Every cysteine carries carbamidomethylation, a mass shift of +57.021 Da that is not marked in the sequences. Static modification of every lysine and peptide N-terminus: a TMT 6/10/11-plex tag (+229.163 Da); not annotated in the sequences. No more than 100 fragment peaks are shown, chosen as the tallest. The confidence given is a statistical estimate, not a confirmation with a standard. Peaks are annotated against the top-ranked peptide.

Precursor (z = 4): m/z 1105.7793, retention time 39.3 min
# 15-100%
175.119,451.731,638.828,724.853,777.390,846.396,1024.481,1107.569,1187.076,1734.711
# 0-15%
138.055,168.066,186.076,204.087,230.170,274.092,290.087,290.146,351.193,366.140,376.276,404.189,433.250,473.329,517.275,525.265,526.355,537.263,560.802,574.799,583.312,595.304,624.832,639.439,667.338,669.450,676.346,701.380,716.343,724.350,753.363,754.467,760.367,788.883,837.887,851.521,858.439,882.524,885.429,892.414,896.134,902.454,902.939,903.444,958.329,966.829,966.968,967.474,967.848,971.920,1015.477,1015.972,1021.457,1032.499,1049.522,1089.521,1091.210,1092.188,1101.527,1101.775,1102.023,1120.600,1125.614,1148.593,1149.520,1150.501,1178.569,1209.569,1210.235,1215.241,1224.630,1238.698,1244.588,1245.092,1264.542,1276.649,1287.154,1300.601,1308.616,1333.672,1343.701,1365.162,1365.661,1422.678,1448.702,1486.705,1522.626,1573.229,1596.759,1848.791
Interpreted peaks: 175.119 -> y_1+, 230.170 -> intact tag, 290.146 -> y_2+, 404.189 -> y_3+, 451.731 -> b_6++, 517.275 -> y_4+, 525.265 -> b_7++, 526.355 -> int PAK, 574.799 -> b_8++, 638.828 -> b_9++, 639.439 -> int PAKI, 667.338 -> b_10++, 716.343 -> b_11-NH3++, 724.853 -> b_11++, 753.363 -> b_12++, 760.367 -> y_6-NH3+, 777.390 -> y_6+, 788.883 -> b_13++, 837.887 -> b_14-NH3++, 846.396 -> b_14++, 851.521 -> int PAKIPD, 858.439 -> b_20+++, 885.429 -> b_6-NH3+, 892.414 -> y_7+, 896.134 -> b_21+++, 902.454 -> b_6+, 902.939 -> b_15++, 903.444 -> b_15++ isotope, 966.829 -> b_23+++, 966.968 -> b_16++, 967.474 -> b_16++ isotope, 1015.477 -> b_17-H2O++, 1015.972 -> b_17-NH3++, 1021.457 -> y_8+, 1024.481 -> b_17++, 1032.499 -> b_7-NH3+, 1049.522 -> b_7+, 1101.527 -> parent-NH3++++, 1101.775 -> parent-NH3++++ isotope, 1102.023 -> parent-NH3++++ 2nd isotope, 1120.600 -> a_8+, 1148.593 -> b_8+, 1149.520 -> y_9+, 1178.569 -> y_18-NH3++, 1187.076 -> y_18++, 1215.241 -> b_29+++, 1244.588 -> y_19++, 1245.092 -> y_19++ isotope, 1264.542 -> y_10+, 1276.649 -> b_9+, 1287.154 -> b_20++, 1308.616 -> y_20++, 1333.672 -> b_10+, 1343.701 -> b_21++, 1365.162 -> y_21++, 1365.661 -> y_21++ isotope, 1422.678 -> y_22++, 1448.702 -> b_11+, 1486.705 -> y_24++, 1522.626 -> y_12+, 1734.711 -> y_14+
Proposed peptide: ARENSDFVQGN[+0.9840]GADLQDPAKIPDEEDQEDPYLNDR (prob. 0.99)
PTMs: deamidation on N11 | Calculated monoisotopic mass: 4419.0781 Da | Precursor mass error: +2.3 ppm | Share of listed intensity explained: 75% | Bond coverage: 24 of 34 | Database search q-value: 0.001 | Protein: Fibulin-1 (Fbln1, Q08879) | Precursor neutral mass: 4419.088 Da

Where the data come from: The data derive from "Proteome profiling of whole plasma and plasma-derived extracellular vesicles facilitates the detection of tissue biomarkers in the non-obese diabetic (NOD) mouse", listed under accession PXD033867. The sample is from Mus musculus. Plasma depleted of albumin, transferrin and IgG, TMT 10-plex labelled, peptides fractionated by HiRIEF (IPG 3-10), then LC-MS/MS on Q Exactive HF. Digested with trypsin. MS instrument: Q Exactive HF | fragmentation: HCD.